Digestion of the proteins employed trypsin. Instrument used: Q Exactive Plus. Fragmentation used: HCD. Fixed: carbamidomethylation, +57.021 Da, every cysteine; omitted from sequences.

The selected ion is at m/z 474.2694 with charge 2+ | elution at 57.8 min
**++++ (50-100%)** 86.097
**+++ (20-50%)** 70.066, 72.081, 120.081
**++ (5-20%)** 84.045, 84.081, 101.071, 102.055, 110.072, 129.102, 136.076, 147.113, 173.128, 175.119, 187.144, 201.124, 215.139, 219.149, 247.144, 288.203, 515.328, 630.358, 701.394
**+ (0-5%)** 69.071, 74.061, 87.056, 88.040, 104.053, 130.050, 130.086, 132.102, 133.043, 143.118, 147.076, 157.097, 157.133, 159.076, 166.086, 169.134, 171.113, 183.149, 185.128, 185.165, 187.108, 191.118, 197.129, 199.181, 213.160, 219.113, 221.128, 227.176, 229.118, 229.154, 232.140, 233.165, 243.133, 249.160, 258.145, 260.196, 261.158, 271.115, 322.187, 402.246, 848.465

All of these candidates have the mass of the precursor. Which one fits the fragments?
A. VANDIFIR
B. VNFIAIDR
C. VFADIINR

Result: C, VFADIINR. The matched b and y ions number 4 for A, 2 for B and 7 for C.

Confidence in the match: near certain
Assignments: imm(V) (72.08), imm(L/I) (86.10), imm(N) (87.06), imm(D) (88.04), imm(F) (120.08), y1 (175.12), int FA-28 (191.12), int II-28 (199.18), int DI-28 (201.12), int FA (219.11), a2 (219.15), int II (227.18), int DI (229.12), b2 (247.14), y3 (402.25), y4 (515.33), y5 (630.36), y6 (701.39), y7 (848.47)